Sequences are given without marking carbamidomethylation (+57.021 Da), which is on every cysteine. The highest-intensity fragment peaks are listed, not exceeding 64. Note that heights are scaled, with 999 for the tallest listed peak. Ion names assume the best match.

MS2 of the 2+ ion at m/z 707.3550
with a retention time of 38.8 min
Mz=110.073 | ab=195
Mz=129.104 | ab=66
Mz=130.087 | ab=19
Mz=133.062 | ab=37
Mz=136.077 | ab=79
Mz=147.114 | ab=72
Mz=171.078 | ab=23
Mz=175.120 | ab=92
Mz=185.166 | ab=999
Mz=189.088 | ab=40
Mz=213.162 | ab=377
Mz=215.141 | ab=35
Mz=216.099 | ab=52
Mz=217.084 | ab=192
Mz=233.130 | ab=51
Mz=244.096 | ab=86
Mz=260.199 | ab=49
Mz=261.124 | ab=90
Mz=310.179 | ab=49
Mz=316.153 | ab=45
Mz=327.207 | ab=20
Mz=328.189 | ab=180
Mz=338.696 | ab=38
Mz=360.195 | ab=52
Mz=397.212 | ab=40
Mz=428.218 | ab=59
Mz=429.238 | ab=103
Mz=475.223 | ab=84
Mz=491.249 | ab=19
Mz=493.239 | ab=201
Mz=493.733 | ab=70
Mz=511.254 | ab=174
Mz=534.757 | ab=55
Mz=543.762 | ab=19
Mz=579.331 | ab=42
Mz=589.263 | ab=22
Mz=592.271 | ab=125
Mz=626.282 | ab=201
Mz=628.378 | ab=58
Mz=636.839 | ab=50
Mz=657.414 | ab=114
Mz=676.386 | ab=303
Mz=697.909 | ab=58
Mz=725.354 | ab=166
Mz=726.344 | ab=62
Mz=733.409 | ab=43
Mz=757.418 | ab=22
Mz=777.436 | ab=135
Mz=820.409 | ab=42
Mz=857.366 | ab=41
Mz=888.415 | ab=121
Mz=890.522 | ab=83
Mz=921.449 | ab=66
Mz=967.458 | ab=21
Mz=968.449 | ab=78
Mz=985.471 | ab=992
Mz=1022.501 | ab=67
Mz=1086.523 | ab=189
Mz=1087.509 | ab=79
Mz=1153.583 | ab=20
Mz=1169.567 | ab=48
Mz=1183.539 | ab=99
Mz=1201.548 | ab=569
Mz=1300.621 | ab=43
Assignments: a2 185.166; y8 985.471; y10 1201.548; b2 213.162; y8++ 493.239; y5 626.282; int. N[Deamidated]T 217.084; y9 1086.523; b3 328.189; y4 511.254; y6 725.354; y10-H2O++ 592.271; y7 888.415; b4 429.238; y10-H2O 1183.539; int. PY 261.124; int. PYVD 475.223; b10-NH3 1087.509; imm Y 136.077; y8-NH3 968.449; y1 147.114; y1-H2O 129.104; y9-H2O++ 534.757; int. PYV 360.195; int. PY-CO 233.130; y2 310.179; int. VN[Deamidated]T 316.153; y11 1300.621; int. N[Deamidated]T-CO 189.088; y3 397.212; int. PYVDN 589.263; y8-H2O 967.458; y1-NH3 130.087; y9++ 543.762
Top candidate: LVN[Deamidated]TPYVDNSYK (99%)
PTMs: deamidation on N3 | Chemical formula: C64H96N14O22 | Matched intensity: 74% | Bonds covered: 11 of 11 | Residues the ladder does not order: none

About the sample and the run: The analysed material came from Homo sapiens. Proteins were subjected to digestion with trypsin. The method of fragmentation was HCD.